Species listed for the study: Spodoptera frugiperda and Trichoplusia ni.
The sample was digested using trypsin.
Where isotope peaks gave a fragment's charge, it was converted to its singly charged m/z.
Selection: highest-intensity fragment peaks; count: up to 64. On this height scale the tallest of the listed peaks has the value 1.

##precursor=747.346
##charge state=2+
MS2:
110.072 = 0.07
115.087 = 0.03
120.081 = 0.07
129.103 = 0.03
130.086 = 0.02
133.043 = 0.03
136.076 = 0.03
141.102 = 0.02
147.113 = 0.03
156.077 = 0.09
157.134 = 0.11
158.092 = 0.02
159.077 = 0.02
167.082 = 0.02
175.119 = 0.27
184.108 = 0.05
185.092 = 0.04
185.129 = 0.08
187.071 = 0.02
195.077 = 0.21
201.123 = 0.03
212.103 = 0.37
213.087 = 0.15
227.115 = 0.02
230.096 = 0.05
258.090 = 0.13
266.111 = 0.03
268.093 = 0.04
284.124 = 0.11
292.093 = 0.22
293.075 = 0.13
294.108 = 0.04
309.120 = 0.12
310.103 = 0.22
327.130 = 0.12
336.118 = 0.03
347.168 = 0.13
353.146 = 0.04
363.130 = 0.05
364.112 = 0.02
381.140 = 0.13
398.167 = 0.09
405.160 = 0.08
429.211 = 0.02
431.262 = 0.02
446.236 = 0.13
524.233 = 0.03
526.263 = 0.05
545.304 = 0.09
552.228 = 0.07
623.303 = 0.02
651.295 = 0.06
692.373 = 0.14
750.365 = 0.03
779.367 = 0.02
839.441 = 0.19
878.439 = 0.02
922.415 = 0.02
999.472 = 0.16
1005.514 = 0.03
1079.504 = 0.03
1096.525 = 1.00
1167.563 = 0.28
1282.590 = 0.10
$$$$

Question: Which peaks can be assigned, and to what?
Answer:
- 1096.525: y9
- 212.103: b2
- 1167.563: y10
- 175.119: y1
- 310.103: b3-NH3
- 195.077: b2-NH3
- 839.441: y7
- 999.472: y8
- 213.087: int. PD
- 692.373: y6
- 347.168: y3
- 446.236: y4
- 381.140: b4-NH3
- 258.090: int. PC(+57.02)
- 309.120: b3-H2O
- 327.130: b3
- 284.124: int. PDA
- 1282.590: y11
- 545.304: y5
- 398.167: b4
- 405.160: int. PC(+57.02)F
- 120.081: immonium F
- 552.228: int. PC(+57.02)FF
- 651.295: int. PC(+57.02)FFV
- 184.108: a2
- 230.096: int. PC(+57.02)-CO
- 185.092: int. PD-CO
- 133.043: immonium C(cam)
- 1079.504: y9-NH3
- 750.365: int. PC(+57.02)FFVV
- 159.077: int. DA-CO
- 187.071: int. DA
- 158.092: y1-NH3
- 429.211: y4-NH3

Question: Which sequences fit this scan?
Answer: NPDAPC(+57.02)FFVVGDR
How sure: 0.99

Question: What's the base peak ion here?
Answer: m/z 1096.525 is labelled y9, which refers to the last 9 residues (PCFFVVGDR), charge 1+.